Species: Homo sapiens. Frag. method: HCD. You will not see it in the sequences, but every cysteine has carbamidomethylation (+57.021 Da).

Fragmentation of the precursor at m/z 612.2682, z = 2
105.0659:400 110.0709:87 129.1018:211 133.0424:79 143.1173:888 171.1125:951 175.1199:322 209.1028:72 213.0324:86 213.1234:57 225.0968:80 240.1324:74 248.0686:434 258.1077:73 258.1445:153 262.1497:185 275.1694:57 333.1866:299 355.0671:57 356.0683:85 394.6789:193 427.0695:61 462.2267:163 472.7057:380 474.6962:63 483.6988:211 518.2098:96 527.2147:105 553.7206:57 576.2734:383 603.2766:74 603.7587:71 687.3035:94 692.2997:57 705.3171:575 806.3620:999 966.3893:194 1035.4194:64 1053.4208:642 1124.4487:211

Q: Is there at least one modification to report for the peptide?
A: No modifications to list.

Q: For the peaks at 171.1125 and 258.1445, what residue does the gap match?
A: A residue mass of 87.0320, that of serine (S), matches the observed gap of 87.0320.

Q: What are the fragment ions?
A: 175.12 is y1 | 262.15 is y2 | 333.19 is y3 | 462.23 is y4 | 576.27 is y5 | 705.32 is y6 | 806.36 is y7 | 966.39 is y8 | 483.70 is y8^2+ | 1053.42 is y9 | 527.21 is y9^2+ | 1124.45 is y10 | 171.11 is b2 | 258.14 is b3 | 687.30 is y6-H2O | 394.68 is y7-H2O^2+ | 474.70 is y8-H2O^2+ | 1035.42 is y9-H2O | 518.21 is y9-H2O^2+ | 553.72 is y10-H2O^2+ | 240.13 is b3-H2O | 143.12 is a2 | 603.76 is parent-NH3^2+ | 248.07 is int SC | 133.04 is immonium C(cam)

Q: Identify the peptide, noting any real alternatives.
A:
- VASCTENEASR (99%)

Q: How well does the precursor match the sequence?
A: Error -2.4 ppm vs. calculated m/z 612.2697.

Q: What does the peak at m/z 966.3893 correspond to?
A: m/z 966.3893 is y8: the last 8 residues (CTENEASR), charge 1+.

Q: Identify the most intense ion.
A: m/z 806.3620 is assigned as y7, that is, the last 7 residues (TENEASR), charge 1+.

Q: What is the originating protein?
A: THO complex subunit 2 (THOC2, Q8NI27), residues 1028 to 1038.